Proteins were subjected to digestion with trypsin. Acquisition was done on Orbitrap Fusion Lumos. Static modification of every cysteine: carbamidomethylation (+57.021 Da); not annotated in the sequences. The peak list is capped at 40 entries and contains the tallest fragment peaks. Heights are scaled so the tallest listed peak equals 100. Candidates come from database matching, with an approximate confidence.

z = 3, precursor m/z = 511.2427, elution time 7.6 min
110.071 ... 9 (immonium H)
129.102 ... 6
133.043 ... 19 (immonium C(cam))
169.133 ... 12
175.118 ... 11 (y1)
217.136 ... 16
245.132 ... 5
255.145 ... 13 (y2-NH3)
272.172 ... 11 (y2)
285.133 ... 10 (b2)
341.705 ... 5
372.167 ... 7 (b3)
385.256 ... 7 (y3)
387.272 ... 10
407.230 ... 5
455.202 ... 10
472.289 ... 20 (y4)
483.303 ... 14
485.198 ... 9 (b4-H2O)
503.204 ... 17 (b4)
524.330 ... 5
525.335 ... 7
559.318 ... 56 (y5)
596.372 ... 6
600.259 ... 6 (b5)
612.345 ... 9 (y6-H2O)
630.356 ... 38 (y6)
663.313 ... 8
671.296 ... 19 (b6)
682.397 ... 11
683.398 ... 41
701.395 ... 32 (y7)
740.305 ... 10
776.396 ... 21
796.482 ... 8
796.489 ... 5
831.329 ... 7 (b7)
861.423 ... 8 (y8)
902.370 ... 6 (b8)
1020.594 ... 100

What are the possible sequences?
FHSMPACAASSLPR 99%

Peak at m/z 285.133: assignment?
For m/z 285.133, the assignment is b2: the first 2 residues (FH), charge 1+.